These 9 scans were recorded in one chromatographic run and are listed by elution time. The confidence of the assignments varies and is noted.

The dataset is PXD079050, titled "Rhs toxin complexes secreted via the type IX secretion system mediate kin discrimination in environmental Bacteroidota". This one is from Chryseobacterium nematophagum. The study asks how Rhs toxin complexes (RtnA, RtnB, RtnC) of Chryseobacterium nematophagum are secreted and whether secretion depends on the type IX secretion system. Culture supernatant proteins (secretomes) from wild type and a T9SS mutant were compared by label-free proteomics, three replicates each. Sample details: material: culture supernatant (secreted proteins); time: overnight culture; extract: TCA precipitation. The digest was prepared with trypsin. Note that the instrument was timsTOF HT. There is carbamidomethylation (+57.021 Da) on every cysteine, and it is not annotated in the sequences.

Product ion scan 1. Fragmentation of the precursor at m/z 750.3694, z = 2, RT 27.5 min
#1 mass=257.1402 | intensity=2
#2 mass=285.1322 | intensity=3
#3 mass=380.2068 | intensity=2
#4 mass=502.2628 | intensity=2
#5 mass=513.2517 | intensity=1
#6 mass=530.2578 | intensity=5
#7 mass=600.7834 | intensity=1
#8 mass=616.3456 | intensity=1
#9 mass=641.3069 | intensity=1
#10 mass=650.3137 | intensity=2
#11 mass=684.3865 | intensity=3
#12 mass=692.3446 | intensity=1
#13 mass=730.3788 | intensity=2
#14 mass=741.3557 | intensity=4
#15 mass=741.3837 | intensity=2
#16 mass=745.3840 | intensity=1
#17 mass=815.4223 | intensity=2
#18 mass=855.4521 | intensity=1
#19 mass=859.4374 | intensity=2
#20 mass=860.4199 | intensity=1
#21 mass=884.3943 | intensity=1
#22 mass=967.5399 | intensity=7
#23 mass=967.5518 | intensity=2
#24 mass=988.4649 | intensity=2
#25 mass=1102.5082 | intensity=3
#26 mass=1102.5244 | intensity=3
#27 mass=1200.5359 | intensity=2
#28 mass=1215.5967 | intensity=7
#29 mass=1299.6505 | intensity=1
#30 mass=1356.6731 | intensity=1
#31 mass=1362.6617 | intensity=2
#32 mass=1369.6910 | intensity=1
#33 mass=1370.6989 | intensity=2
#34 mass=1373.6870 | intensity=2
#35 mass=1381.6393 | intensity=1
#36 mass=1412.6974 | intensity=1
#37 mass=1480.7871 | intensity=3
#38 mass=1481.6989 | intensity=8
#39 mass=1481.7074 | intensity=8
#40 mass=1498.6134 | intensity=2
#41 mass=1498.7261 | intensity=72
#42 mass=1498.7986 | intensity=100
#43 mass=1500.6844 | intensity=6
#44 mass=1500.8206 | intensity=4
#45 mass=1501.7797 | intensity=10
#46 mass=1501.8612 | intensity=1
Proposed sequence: HFINENEEVNVR
Match confidence: highly likely
Error: +5.2 ppm
Protein's organism: Chryseobacterium nematophagum
Measured neutral mass: 1498.724 Da
Peak labels:
616.3456: y5
745.3840: y6
859.4374: y7
988.4649: y8
1102.5082: y9
1215.5967: y10
1362.6617: y11
285.1322: b2
641.3069: b5
884.3943: b7
380.2068: b3-H2O
257.1402: a2
741.3557: precursor-H2O^2

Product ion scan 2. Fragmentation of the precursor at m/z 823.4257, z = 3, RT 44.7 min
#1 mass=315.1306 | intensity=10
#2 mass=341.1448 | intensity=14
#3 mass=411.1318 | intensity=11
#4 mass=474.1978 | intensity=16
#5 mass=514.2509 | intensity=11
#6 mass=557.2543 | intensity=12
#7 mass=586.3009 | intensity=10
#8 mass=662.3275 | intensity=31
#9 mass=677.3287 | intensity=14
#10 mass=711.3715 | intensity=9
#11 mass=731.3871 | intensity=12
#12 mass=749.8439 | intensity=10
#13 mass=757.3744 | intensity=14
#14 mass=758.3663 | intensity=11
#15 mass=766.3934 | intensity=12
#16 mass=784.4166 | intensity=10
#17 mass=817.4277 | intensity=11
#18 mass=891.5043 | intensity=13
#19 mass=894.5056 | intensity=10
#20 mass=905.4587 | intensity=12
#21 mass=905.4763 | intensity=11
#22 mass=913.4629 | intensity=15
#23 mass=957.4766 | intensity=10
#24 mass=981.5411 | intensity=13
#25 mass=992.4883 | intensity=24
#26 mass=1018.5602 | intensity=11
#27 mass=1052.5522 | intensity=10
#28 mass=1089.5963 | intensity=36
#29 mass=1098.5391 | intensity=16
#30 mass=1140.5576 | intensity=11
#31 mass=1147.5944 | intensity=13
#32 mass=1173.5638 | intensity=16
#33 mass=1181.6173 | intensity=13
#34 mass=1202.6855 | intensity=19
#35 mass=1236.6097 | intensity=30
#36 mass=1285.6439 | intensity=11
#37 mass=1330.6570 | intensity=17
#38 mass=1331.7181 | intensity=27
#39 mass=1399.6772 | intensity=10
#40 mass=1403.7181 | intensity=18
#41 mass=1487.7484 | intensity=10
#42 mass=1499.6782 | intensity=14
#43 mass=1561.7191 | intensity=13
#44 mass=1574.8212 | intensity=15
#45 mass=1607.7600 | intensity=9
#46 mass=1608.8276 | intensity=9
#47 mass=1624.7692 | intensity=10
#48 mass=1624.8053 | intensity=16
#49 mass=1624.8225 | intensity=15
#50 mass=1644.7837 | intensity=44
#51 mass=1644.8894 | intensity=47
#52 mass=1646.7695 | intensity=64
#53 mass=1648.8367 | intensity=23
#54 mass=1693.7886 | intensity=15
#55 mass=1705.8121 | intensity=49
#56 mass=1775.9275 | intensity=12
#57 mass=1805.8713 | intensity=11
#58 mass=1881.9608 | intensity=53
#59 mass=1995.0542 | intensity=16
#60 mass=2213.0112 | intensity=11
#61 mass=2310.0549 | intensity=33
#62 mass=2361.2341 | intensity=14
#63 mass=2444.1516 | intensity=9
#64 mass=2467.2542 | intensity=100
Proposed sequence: [Gln->pyro-Glu]-QSFQIGSLNSEIEASSLQQYKK
Match confidence: highly likely
Error: +13.0 ppm
Measured neutral mass: 2467.255 Da
Peak labels:
894.5056: y7
981.5411: y8
1181.6173: y10
1624.8225: y14
1881.9608: y17
1995.0542: y18
474.1978: b4

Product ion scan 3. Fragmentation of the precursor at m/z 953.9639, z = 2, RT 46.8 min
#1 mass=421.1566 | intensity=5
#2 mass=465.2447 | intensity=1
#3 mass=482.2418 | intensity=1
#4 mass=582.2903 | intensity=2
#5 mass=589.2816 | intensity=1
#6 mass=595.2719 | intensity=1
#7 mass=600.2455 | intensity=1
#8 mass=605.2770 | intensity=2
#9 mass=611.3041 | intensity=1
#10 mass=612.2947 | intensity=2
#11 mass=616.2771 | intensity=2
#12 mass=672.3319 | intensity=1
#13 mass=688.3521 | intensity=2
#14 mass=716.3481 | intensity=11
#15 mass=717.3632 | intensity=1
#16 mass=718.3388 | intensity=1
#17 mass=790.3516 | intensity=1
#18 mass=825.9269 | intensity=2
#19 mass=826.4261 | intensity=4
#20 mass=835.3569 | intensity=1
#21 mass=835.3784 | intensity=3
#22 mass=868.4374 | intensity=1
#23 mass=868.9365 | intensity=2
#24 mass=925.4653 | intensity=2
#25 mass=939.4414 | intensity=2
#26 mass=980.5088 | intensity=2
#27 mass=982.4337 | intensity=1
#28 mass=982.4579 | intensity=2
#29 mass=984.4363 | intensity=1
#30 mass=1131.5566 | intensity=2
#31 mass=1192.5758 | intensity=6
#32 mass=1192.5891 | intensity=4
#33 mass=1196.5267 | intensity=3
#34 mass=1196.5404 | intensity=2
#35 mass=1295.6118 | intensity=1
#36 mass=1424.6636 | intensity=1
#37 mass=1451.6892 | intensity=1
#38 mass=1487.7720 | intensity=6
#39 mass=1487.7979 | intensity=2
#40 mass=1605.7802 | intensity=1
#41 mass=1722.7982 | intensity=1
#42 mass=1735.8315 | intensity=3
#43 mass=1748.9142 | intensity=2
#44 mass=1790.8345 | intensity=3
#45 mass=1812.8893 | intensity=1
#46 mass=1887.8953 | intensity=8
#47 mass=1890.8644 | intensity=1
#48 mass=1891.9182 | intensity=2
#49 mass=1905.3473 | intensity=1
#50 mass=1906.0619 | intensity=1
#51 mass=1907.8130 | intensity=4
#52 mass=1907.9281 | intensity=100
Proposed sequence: GNPTIEVDVFTENGAMGR
Match confidence: highly likely
Error: +12.7 ppm
Protein's organism: Chryseobacterium nematophagum
Measured neutral mass: 1905.913 Da
Peak labels:
605.2770: y6
835.3784: y8
982.4337: y9
1196.5404: y11
1295.6118: y12
1424.6636: y13
1735.8315: y16
612.2947: b6
925.4653: b9
465.2447: b5-H2O
595.2719: b6-NH3

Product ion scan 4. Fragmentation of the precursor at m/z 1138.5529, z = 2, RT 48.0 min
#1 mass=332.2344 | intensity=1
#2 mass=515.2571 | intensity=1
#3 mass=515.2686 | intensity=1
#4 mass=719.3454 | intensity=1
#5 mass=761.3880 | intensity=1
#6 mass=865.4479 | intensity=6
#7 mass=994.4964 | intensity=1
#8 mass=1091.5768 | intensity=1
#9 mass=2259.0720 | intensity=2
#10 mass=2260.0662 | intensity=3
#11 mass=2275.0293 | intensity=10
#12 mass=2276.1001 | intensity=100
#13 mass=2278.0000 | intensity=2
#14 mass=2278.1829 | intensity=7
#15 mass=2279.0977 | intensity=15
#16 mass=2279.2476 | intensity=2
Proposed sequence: NGFTIIDEMYVQPSYGEGKK
Match confidence: about even
Measured neutral mass: 2275.091 Da
Peak labels:
332.2344: y3
865.4479: y8
761.3880: b7
515.2571: b5-H2O
2276.1001: precursor

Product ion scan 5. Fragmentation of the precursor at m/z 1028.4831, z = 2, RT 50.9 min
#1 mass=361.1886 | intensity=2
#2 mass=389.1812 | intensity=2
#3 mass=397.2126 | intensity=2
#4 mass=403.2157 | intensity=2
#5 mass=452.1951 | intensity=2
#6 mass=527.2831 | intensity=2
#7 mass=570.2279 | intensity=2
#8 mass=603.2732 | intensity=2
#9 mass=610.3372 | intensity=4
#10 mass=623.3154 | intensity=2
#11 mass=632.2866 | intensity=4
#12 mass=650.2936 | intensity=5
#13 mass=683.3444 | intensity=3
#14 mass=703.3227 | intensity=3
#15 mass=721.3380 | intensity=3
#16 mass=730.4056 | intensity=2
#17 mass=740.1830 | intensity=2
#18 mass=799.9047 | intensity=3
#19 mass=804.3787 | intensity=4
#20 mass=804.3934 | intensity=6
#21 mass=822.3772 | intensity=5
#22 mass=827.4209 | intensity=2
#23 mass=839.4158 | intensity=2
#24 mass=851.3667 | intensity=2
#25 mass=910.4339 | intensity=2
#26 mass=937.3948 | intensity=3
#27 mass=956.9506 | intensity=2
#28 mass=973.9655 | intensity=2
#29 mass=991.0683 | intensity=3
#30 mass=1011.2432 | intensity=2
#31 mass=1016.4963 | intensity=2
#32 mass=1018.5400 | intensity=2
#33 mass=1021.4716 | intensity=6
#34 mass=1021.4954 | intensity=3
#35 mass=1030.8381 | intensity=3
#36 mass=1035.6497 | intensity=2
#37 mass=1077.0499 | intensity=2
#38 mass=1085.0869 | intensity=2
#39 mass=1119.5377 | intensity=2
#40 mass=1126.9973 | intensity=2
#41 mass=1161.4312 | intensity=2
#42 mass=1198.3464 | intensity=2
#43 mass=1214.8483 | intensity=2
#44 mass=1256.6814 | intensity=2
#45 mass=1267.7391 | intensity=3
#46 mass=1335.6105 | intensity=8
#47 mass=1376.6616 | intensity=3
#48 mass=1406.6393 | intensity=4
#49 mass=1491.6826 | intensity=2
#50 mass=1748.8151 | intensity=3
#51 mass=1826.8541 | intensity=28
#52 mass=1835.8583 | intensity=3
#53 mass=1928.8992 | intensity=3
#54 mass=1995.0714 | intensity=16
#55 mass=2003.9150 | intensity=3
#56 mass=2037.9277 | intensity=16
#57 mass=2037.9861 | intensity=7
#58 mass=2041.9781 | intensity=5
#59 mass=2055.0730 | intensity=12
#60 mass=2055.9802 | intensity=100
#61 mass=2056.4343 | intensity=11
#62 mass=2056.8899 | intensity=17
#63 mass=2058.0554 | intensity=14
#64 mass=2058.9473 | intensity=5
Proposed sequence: GYSVGWATDVSEPYFSYK
Match confidence: highly likely
Error: +12.4 ppm
Protein's organism: Chryseobacterium nematophagum
Measured neutral mass: 2054.952 Da
Peak labels:
397.2126: y3
804.3934: y6
1119.5377: y9
1335.6105: y11
1406.6393: y12
1748.8151: y15
1835.8583: y16
650.2936: b6
721.3380: b7
822.3772: b8
389.1812: b4-H2O
632.2866: b6-H2O
703.3227: b7-H2O

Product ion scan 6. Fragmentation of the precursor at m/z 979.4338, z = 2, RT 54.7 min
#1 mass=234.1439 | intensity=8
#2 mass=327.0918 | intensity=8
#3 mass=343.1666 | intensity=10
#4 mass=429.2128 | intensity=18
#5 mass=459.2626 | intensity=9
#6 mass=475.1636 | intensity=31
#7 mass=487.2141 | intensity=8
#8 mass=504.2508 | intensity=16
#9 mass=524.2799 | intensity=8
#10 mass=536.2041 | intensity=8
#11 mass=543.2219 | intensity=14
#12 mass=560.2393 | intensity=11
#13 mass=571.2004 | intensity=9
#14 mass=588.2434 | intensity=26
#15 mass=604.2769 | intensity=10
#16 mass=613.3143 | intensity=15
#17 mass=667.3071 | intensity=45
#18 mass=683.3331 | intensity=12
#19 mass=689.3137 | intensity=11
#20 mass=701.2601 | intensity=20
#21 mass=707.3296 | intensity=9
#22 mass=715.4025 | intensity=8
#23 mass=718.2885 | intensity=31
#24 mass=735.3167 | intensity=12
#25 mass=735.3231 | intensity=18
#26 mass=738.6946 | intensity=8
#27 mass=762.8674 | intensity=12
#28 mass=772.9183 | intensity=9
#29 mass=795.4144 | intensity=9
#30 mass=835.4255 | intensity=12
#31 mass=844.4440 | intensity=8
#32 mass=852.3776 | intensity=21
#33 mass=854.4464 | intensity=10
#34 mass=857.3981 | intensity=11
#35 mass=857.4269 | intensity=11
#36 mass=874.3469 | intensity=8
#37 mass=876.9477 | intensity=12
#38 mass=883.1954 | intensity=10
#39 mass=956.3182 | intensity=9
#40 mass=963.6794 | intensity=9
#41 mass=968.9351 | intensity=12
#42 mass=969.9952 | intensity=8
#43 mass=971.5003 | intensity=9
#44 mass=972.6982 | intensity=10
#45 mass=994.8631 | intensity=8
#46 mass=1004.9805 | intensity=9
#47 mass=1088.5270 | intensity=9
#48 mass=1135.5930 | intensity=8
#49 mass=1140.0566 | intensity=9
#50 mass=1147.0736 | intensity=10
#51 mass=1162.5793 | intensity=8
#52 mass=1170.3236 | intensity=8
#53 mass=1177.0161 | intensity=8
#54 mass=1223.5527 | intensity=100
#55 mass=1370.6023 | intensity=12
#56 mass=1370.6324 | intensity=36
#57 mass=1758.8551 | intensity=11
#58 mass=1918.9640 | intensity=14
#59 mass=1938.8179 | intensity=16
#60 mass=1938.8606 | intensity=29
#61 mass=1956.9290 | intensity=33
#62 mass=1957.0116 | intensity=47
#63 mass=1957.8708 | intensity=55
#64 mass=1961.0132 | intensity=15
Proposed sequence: MNNDIFPCLWYDGNAK
Match confidence: highly likely
Error: +1.6 ppm
Measured neutral mass: 1956.853 Da
Peak labels:
504.2508: y5
667.3071: y6
1223.5527: y10
1370.6324: y11
475.1636: b4
588.2434: b5
735.3167: b6
487.2141: y5-NH3
718.2885: b6-NH3
1957.8708: precursor

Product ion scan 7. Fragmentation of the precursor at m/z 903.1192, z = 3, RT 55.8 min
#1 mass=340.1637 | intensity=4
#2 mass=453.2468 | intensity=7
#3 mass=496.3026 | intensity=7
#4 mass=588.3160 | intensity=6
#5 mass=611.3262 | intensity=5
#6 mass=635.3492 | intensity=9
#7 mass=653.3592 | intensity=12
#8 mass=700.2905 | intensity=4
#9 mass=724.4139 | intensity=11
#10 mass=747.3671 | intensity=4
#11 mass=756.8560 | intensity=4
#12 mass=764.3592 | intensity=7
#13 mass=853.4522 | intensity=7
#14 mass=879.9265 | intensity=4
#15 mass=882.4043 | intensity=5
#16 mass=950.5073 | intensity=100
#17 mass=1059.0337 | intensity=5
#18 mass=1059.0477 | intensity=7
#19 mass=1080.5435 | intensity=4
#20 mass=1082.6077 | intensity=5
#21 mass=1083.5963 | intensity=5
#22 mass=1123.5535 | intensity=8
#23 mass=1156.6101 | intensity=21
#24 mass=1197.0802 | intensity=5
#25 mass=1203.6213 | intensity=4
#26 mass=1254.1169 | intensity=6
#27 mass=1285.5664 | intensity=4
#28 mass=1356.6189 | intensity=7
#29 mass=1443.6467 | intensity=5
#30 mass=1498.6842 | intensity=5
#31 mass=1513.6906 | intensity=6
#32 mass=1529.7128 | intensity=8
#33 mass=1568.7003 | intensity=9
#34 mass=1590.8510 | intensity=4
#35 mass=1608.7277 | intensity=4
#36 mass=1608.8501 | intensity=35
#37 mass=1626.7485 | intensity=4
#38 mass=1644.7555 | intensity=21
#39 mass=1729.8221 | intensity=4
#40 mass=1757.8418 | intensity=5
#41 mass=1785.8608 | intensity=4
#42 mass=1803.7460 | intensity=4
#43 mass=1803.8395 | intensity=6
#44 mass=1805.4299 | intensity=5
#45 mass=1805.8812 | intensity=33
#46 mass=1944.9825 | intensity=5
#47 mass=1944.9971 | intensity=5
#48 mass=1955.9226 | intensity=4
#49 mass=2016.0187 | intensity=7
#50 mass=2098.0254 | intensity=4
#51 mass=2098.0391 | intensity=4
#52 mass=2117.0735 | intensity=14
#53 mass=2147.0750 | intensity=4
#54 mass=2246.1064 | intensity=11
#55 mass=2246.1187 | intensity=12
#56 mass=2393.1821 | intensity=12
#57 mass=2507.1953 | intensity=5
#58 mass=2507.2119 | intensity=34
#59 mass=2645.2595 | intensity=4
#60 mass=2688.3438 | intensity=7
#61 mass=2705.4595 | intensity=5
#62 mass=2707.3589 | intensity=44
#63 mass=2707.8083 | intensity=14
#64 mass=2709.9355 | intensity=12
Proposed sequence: SINFETATFKDFENIPELDIAHR
Match confidence: almost certain
Error: +2.5 ppm
Measured neutral mass: 2706.336 Da
Peak labels:
496.3026: y4
611.3262: y5
724.4139: y6
853.4522: y7
950.5073: y8
1944.9825: y16
2016.0187: y17
2117.0735: y18
1059.0337: y18^2
2246.1064: y19
1123.5535: y19^2
2393.1821: y20
1197.0802: y20^2
2507.2119: y21
1254.1169: y21^2
1644.7555: b14
1757.8418: b15
1513.6906: b13-NH3
756.8560: b13-H2O^2
1626.7485: b14-H2O

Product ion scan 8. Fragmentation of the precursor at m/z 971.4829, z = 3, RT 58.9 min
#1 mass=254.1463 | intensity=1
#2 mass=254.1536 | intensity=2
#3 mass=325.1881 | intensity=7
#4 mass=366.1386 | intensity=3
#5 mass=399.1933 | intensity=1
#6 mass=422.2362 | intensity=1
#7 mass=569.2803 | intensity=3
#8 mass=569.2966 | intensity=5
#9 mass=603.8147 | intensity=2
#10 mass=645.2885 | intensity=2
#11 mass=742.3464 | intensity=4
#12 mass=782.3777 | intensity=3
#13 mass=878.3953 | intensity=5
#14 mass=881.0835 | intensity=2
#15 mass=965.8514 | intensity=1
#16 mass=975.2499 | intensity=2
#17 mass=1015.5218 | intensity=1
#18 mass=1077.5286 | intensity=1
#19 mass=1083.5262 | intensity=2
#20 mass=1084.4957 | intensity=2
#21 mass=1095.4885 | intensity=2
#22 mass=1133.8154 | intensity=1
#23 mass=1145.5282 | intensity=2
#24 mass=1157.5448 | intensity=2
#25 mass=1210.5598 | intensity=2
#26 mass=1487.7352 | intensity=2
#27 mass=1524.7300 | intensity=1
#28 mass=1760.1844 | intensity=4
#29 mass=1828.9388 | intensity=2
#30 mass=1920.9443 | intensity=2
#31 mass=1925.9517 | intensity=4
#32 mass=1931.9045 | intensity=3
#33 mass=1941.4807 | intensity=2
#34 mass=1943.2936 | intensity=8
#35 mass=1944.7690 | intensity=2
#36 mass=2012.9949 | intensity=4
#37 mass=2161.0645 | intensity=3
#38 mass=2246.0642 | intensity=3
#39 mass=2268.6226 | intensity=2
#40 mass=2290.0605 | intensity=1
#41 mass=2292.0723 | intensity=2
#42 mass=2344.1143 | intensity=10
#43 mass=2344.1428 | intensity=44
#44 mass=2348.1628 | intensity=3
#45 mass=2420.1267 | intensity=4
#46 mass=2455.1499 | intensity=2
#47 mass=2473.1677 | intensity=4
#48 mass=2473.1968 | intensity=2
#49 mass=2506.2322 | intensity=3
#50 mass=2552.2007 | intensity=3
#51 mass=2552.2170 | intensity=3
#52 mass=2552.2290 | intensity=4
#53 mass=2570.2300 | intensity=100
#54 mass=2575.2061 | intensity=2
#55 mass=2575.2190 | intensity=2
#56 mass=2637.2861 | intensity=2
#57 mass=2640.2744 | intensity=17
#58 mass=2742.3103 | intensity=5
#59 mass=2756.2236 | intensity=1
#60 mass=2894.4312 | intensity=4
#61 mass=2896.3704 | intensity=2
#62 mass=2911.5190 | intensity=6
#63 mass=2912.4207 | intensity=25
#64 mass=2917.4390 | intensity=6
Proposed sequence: GITAPEPSFSPAFGEAFLTLHPTM[Oxidation]YSK
Match confidence: highly likely
Error: +5.7 ppm
Protein's organism: Chryseobacterium nematophagum
Measured neutral mass: 2911.427 Da
Peak labels:
645.2885: y5
742.3464: y6
603.8147: y10^2
1925.9517: y17
2012.9949: y18
2344.1428: y21
2473.1677: y22
2570.2300: y23
2742.3103: y25
569.2966: b6
1920.9443: b19
2455.1499: y22-H2O
2506.2322: y23-CH4SO
2552.2170: y23-H2O
325.1881: b4-H2O
422.2362: b5-H2O
2912.4207: precursor

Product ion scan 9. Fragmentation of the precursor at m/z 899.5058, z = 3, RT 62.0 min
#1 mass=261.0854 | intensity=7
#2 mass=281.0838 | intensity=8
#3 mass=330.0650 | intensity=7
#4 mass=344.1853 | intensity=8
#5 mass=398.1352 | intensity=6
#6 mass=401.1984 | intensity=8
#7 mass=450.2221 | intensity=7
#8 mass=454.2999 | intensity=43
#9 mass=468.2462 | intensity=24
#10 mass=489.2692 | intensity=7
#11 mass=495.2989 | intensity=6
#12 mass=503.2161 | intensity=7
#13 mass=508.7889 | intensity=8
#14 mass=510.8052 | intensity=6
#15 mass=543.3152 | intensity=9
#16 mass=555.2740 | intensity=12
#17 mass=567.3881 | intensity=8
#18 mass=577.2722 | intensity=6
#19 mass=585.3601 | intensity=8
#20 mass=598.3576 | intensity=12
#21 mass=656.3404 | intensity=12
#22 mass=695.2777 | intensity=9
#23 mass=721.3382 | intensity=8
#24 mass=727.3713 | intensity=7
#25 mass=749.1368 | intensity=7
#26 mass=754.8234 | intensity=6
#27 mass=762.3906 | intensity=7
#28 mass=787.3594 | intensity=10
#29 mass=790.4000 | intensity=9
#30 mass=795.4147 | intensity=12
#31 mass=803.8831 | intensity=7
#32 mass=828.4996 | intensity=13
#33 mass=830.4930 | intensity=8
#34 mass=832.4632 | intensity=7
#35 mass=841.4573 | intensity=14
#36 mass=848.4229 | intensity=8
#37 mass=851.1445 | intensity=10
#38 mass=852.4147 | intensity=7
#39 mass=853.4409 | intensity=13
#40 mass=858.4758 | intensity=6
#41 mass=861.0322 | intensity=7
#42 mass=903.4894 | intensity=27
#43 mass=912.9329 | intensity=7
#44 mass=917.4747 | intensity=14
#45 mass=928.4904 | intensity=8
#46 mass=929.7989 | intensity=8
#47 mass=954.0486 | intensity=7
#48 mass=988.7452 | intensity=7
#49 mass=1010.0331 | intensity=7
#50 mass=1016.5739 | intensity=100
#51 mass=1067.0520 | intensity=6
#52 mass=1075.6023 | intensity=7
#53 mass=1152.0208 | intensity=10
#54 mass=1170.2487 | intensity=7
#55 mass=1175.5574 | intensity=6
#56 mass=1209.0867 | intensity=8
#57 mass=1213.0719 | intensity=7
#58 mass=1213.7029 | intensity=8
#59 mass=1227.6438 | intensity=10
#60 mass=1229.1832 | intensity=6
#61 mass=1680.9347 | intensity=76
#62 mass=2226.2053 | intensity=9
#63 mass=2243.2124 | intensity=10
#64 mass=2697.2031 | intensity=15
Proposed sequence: ASFLKENIIPLQESGQLNFLPLPK
Match confidence: highly likely
Error: +0.3 ppm
Protein's organism: Chryseobacterium nematophagum
Measured neutral mass: 2695.496 Da
Peak labels:
454.2999: y4
567.3881: y5
828.4996: y7
1213.7029: y11
1680.9347: y15
954.0486: y17^2
1075.6023: y19^2
790.4000: b7
903.4894: b8
1016.5739: b9
508.7889: b9^2
2243.2124: b20
832.4632: y15-NH3^2
2226.2053: b20-NH3
468.2462: int(PLQE)
555.2740: int(PLQES)